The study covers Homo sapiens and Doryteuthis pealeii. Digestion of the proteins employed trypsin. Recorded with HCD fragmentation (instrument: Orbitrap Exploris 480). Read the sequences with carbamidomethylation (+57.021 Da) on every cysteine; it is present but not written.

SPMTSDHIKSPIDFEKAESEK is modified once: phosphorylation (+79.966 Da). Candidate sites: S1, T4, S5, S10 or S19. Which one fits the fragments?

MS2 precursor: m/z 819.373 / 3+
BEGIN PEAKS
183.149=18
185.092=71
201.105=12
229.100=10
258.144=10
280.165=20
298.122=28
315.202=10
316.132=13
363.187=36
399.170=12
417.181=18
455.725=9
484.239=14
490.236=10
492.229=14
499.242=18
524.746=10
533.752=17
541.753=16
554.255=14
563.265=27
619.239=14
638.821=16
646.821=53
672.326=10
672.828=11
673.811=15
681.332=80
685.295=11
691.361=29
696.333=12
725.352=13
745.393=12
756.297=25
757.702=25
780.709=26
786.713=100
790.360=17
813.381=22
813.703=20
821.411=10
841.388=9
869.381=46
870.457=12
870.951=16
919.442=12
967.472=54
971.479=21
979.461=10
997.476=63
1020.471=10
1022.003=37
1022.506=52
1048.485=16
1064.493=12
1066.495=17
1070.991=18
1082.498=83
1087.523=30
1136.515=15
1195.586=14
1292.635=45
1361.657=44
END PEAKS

The ion evidence from b(7) at 756.297, b(8) at 869.381 and b(9) at 997.476 matches a modified S10 and not a modification on S5. The site that agrees with b(7) at 756.297, b(8) at 869.381 and b(9) at 997.476 is S10 and not T4. Compatible with b(2) at 185.092, b(8) at 869.381 and b(9) at 997.476: S10. Not compatible: S1. S10 bears the modification, and the peptide is SPMTSDHIKS[Phospho]PIDFEKAESEK.

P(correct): 99%
Assignments: 786.713 p-98^3; 1082.498 y(9); 681.332 y(12)-98^2; 185.092 b(2); 997.476 b(9); 967.472 y(8); 646.821 y(11)^2; 1022.506 y(18)-98^2+i; 869.381 b(8); 1292.635 y(11); 1361.657 y(12)-98; 1022.003 y(18)-98^2; 363.187 y(3); 1087.523 y(19)-98^2; 691.361 y(6); 298.122 b(3)-18; 563.265 y(5); 756.297 b(7); 971.479 y(17)-98^2; 813.703 p-17^3; 1070.991 y(18)^2; 417.181 b(4); 499.242 b(9)^2; 533.752 b(10)-98^2; 790.360 y(20)^3; 1066.495 b(10)-98; 638.821 b(12)-98^2; 870.951 y(15)-98^2+i; 541.753 y(9)^2; 1136.515 y(19)^2; 1195.586 y(10); 619.239 b(6); 492.229 y(4); 484.239 y(8)^2; 316.132 b(3); 919.442 y(15)^2; 201.105 internal PM-28; 870.457 y(15)-98^2; 696.333 b(13)-98^2; 1064.493 y(9)-18; 399.170 b(4)-18; 258.144 y(2)-18; 979.461 b(9)-18; 229.100 internal PM; 490.236 b(9)-18^2; 1020.471 y(17)^2; 841.388 a(8)